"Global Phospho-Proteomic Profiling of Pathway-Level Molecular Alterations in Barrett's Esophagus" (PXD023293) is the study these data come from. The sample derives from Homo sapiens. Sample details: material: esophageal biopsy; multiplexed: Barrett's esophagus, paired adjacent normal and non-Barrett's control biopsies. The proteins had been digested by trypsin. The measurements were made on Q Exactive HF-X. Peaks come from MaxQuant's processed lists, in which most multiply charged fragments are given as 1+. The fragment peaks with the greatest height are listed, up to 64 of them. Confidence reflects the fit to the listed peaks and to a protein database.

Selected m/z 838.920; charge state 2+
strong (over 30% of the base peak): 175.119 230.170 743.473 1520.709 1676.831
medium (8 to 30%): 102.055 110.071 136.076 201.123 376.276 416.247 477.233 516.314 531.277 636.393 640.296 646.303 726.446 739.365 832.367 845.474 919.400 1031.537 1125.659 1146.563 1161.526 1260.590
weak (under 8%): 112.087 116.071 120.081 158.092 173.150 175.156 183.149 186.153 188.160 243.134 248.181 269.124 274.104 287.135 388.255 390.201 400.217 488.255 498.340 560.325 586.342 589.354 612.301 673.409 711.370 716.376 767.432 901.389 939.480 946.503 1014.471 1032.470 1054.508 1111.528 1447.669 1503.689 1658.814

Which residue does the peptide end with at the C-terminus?
Arginine (R)

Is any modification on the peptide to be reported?
Yes. To be listed: a TMT 6/10/11-plex tag on the N-terminus.

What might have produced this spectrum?
(+229.16)-WDDGESLEVLER [99%]

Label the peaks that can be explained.
immonium E	102.055
immonium R-NH3	112.087
y1-NH3+	158.092
y1+	175.119
tag ion	230.170
internal-GES	274.104
y2-NH3+	287.135
a1+	388.255
y3-NH3+	400.217
b1+	416.247
y4+	516.314
b2+	531.277
b3+	646.303
b5+	832.367
y7+	845.474
b6-H2O+	901.389
b6+	919.400
b7-H2O+	1014.471
y9+	1031.537
y10+	1146.563
b8+	1161.526
b9+	1260.590
p+	1676.831